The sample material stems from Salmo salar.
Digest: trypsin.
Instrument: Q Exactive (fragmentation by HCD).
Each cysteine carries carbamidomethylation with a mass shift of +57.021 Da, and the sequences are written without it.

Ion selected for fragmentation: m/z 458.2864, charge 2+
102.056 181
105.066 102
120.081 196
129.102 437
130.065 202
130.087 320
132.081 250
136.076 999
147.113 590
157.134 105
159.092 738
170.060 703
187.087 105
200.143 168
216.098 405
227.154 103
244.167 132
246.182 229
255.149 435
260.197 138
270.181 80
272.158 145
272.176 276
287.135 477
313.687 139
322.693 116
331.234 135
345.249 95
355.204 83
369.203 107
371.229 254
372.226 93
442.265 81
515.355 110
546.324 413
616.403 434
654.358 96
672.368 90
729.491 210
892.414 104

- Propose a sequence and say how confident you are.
  WLTGLVVK 99%

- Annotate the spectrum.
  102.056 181 unknown
105.066 102 unknown
120.081 196 unknown
129.102 437 y1-18
130.065 202 unknown
130.087 320 y1-17
132.081 250 unknown
136.076 999 unknown
147.113 590 y1
157.134 105 unknown
159.092 738 Imm-W
170.060 703 unknown
187.087 105 unknown
200.143 168 unknown
216.098 405 unknown
227.154 103 unknown
244.167 132 unknown
246.182 229 y2
255.149 435 unknown
260.197 138 unknown
270.181 80 internal GLV
272.158 145 internal LTG
272.176 276 a2
287.135 477 unknown
313.687 139 unknown
322.693 116 unknown
331.234 135 unknown
345.249 95 y3
355.204 83 unknown
369.203 107 unknown
371.229 254 internal TGLV
372.226 93 unknown
442.265 81 unknown
515.355 110 y5
546.324 413 unknown
616.403 434 y6
654.358 96 unknown
672.368 90 unknown
729.491 210 y7
892.414 104 unknown

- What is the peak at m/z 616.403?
  The peak at m/z 616.403 comes from y6, that is, the last 6 residues (TGLVVK), charge 1+.

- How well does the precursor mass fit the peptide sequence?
  m/z (calc) = 458.2867; error = -0.8 ppm.

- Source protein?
  Complement C4 (LOC106573398, A0ABM3EVL7), residues 1066 to 1073.